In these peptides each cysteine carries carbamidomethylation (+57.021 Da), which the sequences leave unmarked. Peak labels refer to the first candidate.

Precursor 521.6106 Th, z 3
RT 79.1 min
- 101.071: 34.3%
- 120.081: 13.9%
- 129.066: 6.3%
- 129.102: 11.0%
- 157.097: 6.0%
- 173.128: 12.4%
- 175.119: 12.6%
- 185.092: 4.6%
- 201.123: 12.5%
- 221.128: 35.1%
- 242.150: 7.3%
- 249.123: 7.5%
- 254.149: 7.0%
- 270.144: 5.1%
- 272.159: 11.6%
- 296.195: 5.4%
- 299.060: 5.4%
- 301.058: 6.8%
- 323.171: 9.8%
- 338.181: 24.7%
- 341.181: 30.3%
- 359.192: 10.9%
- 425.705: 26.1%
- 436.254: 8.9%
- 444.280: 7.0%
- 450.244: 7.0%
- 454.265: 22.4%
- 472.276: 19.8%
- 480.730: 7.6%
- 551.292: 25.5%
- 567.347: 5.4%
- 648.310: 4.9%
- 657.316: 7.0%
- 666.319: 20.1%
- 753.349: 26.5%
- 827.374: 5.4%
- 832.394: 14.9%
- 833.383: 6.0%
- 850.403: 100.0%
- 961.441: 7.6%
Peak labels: 175.12 (y_1), 450.24 (y_3), 551.29 (y_4), 666.32 (y_5), 753.35 (y_6), 850.40 (y_7), 425.71 (y_7²⁺), 201.12 (b_2), 472.28 (b_5), 648.31 (y_5-H2O), 832.39 (y_7-H2O), 833.38 (y_7-NH3), 961.44 (y_8-NH3), 480.73 (y_8-H2O²⁺), 296.20 (b_3-H2O), 454.27 (b_5-H2O), 567.35 (b_6-H2O), 173.13 (a_2), 444.28 (a_5), 157.10 (internal PS-CO), 185.09 (internal PS), 221.13 (internal TF-CO), 242.15 (internal LQ), 249.12 (internal TF), 254.15 (internal LSA-H2O), 272.16 (internal LSA), 359.19 (internal SLSA), 101.07 (Q immonium), 120.08 (F immonium)
Matches:
#1 ISLSALQPSDTFQR (0.99)
PTMs: none; Monoisotopic mass: 1561.8100 Da; Explained intensity: 80%; Bond coverage: 8 of 13; Protein match: Glycine cleavage system P protein (AXG93_1062s1130, A0A176W5Y8)

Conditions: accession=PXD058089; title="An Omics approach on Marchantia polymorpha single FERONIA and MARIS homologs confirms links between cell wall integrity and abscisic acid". Species: Marchantia polymorpha. Recorded for this sample: run type: fraction series; material: thallus with rhizoids; pooled conditions: Tak-1, Tak-2, Mpfer-1, Mpmri-1; extract: strong cation exchange fractionation; fraction: SCX fraction 8. For digestion, trypsin was used. The peptide ions were fragmented by HCD; the mass spectrometer was Q Exactive Plus.